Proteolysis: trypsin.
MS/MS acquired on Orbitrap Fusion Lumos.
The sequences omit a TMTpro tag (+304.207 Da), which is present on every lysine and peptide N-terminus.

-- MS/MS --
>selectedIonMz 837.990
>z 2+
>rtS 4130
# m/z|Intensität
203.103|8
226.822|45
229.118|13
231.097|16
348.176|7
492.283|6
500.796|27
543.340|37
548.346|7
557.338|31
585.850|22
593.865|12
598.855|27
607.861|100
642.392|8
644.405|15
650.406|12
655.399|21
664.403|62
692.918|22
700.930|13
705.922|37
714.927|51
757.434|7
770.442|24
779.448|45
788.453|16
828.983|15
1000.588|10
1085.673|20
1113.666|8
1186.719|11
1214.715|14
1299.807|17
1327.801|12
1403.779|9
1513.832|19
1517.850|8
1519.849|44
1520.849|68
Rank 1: SRLPQNITLTEV
Estimated probability: 99%
Modified residues: only the fixed ones | Theoretical neutral mass: 1673.9637 Da | Cleavages seen: 7 of 11 | Observed mass: 1673.965 Da | Order taken from the database: S1-R2, L3-N6
Fragment matches:
- y3+, 348.176
- b2+, 548.346
- b6+, 1000.588
- b6++, 500.796
- b7+, 1113.666
- b7++, 557.338
- b8+, 1214.715
- b8++, 607.861
- b9+, 1327.801
- b9++, 664.403
- b10++, 714.927
- b11++, 779.448
- y2-H2O+, 229.118
- b3-NH3+, 644.405
- b6-NH3++, 492.283
- b8-H2O++, 598.855
- b9-H2O++, 655.399
- b10-H2O++, 705.922
- b11-H2O++, 770.442
- a7+, 1085.673
- a8+, 1186.719
- a9+, 1299.807
- precursor-H2O++, 828.983
- TE-CO internal, 203.103
- TE internal, 231.097